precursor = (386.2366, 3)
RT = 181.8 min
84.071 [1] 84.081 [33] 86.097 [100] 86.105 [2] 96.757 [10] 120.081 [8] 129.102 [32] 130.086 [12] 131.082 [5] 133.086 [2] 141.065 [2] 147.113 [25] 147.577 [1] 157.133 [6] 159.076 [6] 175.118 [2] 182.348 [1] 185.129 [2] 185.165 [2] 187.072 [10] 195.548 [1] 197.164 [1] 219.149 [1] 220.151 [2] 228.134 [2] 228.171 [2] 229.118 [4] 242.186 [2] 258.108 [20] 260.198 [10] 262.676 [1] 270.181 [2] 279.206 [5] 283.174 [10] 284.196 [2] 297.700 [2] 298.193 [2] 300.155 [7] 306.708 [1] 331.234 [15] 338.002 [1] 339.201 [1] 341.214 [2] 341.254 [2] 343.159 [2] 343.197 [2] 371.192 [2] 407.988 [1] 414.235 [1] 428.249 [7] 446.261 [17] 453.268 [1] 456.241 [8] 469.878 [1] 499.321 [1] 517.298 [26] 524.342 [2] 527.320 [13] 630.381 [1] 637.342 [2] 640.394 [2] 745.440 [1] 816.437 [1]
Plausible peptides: {"VKIDALADALK": "confident, 99%"}
Formula: C52H93N13O16
Calculated monoisotopic mass: 1155.6863 Da
Error: +1.4 ppm
Backbone bonds with an ion: 8 of 10
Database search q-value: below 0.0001
Observed mass: 1155.688 Da
Order not shown by the fragments: V1-K2, D4-A5
Labelled peaks: 84.081 is immonium K-NH3, 86.097 is immonium L/I, 129.102 is y1-H2O, 130.086 is y1-NH3, 147.113 is y1, 157.133 is int AL-CO, 159.076 is int DA-CO, 185.129 is int AL, 187.072 is int DA, 228.171 is b2, 229.118 is int ID, 242.186 is y2-H2O, 258.108 is int ADA, 260.198 is y2, 300.155 is int IDA, 331.234 is y3, 341.254 is b3, 371.192 is int DALA, 428.249 is y4-H2O, 446.261 is y4, 499.321 is a5, 517.298 is y5, 527.320 is b5, 630.381 is y6

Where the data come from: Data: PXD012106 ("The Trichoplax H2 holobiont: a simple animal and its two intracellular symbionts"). Sample from Trichoplax sp. H2. FASP digestion of pooled Trichoplax (10 or 30 animals), 0.8-3 ug peptide, nanoLC 75 cm C18 column with 460 min gradient, Q Exactive Plus. Recorded for this sample: material: whole animals. The protease used was trypsin. Precursors were fragmented using HCD.